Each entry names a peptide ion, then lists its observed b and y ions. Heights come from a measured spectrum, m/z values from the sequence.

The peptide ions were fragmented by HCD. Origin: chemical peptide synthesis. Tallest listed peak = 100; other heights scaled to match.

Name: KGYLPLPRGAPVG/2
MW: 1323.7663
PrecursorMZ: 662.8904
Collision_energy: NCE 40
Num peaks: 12
186.124 7 b2
272.160 10 y3
349.187 13 b3
462.271 12 b4
556.320 1 y6
653.373 17 y7
672.408 1 b6
766.457 5 y8
863.510 100 y9
976.594 12 y10
1139.657 5 y11
1196.679 13 y12

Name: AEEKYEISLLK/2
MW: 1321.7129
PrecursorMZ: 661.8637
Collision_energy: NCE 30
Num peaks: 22
147.113 46 y1
201.087 51 b2
260.197 36 y2
330.130 14 b3
373.281 9 y3
458.225 8 b4
460.313 25 y4
475.727 4 b8++
497.303 21 y8++
561.824 48 y9++
573.397 17 y5
621.288 12 b5
626.345 13 y10++
702.440 37 y6
750.330 13 b6
863.415 17 b7
865.503 100 y7
950.447 17 b8
993.598 29 y8
1063.531 26 b9
1122.641 25 y9
1176.615 11 b10

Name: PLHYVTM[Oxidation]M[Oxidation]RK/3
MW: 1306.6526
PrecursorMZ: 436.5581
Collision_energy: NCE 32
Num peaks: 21
147.113 33 y1
211.144 40 b2
225.628 7 y3++
256.137 11 b4++
303.214 11 y2
305.671 4 b5++
348.203 100 b3
349.670 22 y5++
356.195 9 b6++
399.204 13 y6++
450.249 18 y3
480.736 38 y7++
511.266 62 b4
549.265 93 y8++
597.285 22 y4
605.807 24 y9++
610.335 13 b5
698.332 44 y5
711.382 4 b6
797.401 38 y6
960.464 36 y7